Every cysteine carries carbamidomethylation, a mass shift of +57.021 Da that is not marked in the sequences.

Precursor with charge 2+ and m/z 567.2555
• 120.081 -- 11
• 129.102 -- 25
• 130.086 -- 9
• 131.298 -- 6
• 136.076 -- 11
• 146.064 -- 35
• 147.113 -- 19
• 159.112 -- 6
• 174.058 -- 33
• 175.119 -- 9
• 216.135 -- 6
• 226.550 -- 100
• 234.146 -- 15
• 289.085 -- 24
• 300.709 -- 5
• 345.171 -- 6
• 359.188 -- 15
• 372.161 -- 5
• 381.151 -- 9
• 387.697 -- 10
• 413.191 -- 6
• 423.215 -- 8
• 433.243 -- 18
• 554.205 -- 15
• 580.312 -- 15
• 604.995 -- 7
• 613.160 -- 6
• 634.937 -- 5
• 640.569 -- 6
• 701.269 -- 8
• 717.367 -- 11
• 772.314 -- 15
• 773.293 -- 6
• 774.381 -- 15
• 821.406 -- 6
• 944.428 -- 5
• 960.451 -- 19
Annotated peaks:
immonium F 120.081
y1-H2O 129.102
y1-NH3 130.086
a1 146.064
y1 147.113
b1 174.058
y2-H2O 216.135
y2 234.146
b2 289.085
y3-NH3 345.171
y6²⁺ 359.188
int(DAGH) 381.151
y7²⁺ 387.697
int(AGHF) 413.191
y8²⁺ 423.215
y4 433.243
b5 554.205
y5 580.312
b6 701.269
y6 717.367
b7 772.314
y7 774.381
y9 960.451
Call: [Acetyl]-MDAGHFAQSK
Confidence in the match: 99%
Modifications: acetylation on the N-terminus
Molecular formula: C48H72N14O16S
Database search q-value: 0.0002
Protein match: Uncharacterized protein (FOMPIDRAFT_1156848, S8FTQ8)
Residues: 1-10
Neutral mass: 1132.496 Da
Residues the ladder does not order: none

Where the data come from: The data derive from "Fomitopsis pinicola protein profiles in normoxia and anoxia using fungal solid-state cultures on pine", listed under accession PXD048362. Organism: Fomitopsis pinicola. Digestion enzyme: trypsin. Instrument = Orbitrap Exploris 480.